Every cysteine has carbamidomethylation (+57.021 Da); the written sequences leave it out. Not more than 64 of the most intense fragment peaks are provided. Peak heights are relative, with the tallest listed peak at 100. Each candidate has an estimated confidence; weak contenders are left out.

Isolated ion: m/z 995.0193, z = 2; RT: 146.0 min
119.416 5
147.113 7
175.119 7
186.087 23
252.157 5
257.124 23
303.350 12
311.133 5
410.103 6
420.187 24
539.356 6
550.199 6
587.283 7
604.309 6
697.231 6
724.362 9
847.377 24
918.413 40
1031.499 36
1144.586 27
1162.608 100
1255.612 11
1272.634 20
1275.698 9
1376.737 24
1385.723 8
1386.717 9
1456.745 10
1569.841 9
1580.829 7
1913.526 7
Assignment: NAAYLALQILANNDDELK
Posterior probability: 99%
Elemental formula: C87H141N23O30 | Theoretical neutral mass: 1988.0215 Da | Precursor error: +1.3 ppm | Matched intensity: 55% | Cleavages seen: 10 of 17 | Residues whose order the peaks leave open: N1-A2, L5-A6, N12-L17
Marked peaks: y8 = 918.413, y9 = 1031.499, y10 = 1144.586, b4 = 420.187, y7 = 847.377, b3 = 257.124, b2 = 186.087, y11 = 1272.634, y11-NH3 = 1255.612, y14 = 1569.841, y12 isotope = 1386.717, y12 = 1385.723, y1 = 147.113, b6-NH3 = 587.283, b6 = 604.309

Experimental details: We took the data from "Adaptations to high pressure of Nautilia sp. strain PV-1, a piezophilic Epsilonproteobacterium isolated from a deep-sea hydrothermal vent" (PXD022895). The sample material stems from Nautilia sp. PV-1. The study examines how hydrostatic pressure affects protein expression in a piezophilic, thermophilic, chemolithoautotrophic deep-sea vent bacterium. Cells were grown in a high-pressure continuous culture at high pressure (20 MPa) and low pressure, and in low-pressure batch culture, and compared by label-free spectral-counting proteomics with two biological and two technical replicates. Experimental condition: strain: PV-1; material: cells; genome: NZ_CP026530. The protease here was trypsin. Analysis was carried out on Q Exactive HF.